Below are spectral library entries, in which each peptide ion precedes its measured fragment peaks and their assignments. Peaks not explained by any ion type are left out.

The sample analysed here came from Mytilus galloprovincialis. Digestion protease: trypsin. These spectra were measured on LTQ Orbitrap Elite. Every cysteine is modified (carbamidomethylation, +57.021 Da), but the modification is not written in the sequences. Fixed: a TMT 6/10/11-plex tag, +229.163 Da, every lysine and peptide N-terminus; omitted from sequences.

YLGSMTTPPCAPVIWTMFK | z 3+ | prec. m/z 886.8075
136.077(308) Y immonium
159.093(233) W immonium
230.172(999) intact tag
376.279(319) y1+
426.183(339) int. PPCA
506.320(268) b2+
523.348(532) y2+
650.375(768) b4+
755.438(311) y4+
781.417(597) b5+
882.464(477) b6+
983.510(537) b7+
1604.810(339) b13+
Posterior probability: 99%

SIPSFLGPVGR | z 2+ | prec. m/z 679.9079
112.087(79) R-NH3 immonium
120.081(253) F immonium
175.120(406) y1+
215.115(102) y2-NH3+
230.171(999) intact tag
232.142(105) y2+
254.151(89) int. GPV
289.209(333) a1+
314.152(118) int. PSF-H2O
317.204(759) b1+
332.162(190) int. PSF
402.294(290) a2+
411.237(113) y4-NH3+
430.289(325) b2+
468.258(117) y5-NH3+
485.286(89) y5+
598.372(86) y6+
614.375(196) b4+
733.448(110) a5+
761.445(208) b5+
832.470(68) y8+
912.496(83) y9-NH3+
929.525(719) y9+
931.549(218) b7+
1358.807(191) precursor+
Posterior probability: 99%